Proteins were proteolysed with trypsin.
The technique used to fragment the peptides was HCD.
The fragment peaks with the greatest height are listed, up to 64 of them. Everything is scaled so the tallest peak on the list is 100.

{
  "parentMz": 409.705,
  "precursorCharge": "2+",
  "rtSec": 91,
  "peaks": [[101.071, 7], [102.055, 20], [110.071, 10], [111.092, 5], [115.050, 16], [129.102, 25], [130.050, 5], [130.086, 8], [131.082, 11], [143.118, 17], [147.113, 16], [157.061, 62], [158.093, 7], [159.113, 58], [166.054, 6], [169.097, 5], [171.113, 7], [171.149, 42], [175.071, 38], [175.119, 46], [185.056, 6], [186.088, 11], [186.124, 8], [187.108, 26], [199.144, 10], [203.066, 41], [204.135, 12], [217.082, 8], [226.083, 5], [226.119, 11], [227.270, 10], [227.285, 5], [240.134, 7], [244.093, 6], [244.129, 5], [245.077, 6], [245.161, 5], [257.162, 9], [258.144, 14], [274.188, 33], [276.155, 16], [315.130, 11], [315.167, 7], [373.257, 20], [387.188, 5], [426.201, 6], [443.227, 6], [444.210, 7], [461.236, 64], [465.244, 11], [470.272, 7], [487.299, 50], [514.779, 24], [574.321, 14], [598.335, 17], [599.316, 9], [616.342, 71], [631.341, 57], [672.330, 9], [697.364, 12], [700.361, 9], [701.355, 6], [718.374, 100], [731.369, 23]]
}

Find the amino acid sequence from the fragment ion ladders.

A precursor at m/z 409.705 with charge 2+ means a neutral mass of 817.395 Da.

y series from the C-terminal end, starting value H2O + H+ (19.018):
y1 175.119: +156.101 = R
y2 274.188: +99.069 = V
y3 373.257: +99.069 = V
y4 487.299: +114.042 = N
y5 616.342: +129.043 = E
y6 731.369: +115.027 = D
What remains between the final y ion and the whole peptide (MH+)? 87.03 = S

The peptide matched here is SDENVVR; its mass is calculated as 817.393 Da.

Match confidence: 0.99
Annotation:
- 616.342: y5+
- 487.299: y4+
- 175.119: y1+
- 203.066: b2+
- 175.071: a2+
- 274.188: y2+
- 731.369: y6+
- 373.257: y3+
- 102.055: imm(E)
- 598.335: y5-H2O+
- 257.162: y2-NH3+
- 599.316: y5-NH3+
- 158.093: y1-NH3+
- 470.272: y4-NH3+
- 185.056: b2-H2O+